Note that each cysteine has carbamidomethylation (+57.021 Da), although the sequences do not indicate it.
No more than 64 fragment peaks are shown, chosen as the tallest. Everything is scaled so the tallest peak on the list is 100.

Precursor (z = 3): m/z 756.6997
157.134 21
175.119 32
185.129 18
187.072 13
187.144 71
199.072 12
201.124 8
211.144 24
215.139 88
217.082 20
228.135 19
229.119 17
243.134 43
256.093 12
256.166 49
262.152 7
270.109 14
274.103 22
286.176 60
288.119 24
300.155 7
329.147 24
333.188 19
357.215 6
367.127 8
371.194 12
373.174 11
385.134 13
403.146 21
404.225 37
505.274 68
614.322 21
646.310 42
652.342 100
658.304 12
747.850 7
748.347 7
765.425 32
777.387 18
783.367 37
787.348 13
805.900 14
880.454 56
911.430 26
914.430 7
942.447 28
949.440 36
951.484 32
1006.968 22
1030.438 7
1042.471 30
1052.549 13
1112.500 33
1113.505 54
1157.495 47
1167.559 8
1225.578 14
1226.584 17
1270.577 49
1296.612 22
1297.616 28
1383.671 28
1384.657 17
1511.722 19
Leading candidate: AALEGSEVQILDMQHGNWNR [99%]
Chemical formula: C96H150N30O32S
Mass error: +0.9 ppm
Intensity explained: 31%
Organism: Paracoccus denitrificans
Precursor neutral mass: 2267.077 Da
Annotation:
175.119: y_1
646.310: y_5
783.367: y_6
911.430: y_7
1042.471: y_8
1157.495: y_9
1270.577: y_10
1383.671: y_11
1511.722: y_12
805.900: y_13(2+)
942.447: y_16(2+)
1006.968: y_17(2+)
256.166: b_3
658.304: b_7
747.850: y_12-NH3(2+)
256.093: internal-EGS-H2O
274.103: internal-EGS
300.155: internal-LEG
371.194: internal-ALEG
373.174: internal-GSEV
403.146: internal-EGSE
748.347: y_12-NH3(2+) 13C

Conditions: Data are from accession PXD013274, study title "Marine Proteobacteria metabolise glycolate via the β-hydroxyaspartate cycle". Sample source (organism): Paracoccus denitrificans PD1222. Recorded for this sample: strain: PD1222; material: cells; time: mid-exponential phase; extract: SDS lysate, tryptic peptides (SP3). Proteins were subjected to digestion with trypsin. Acquired on Q Exactive.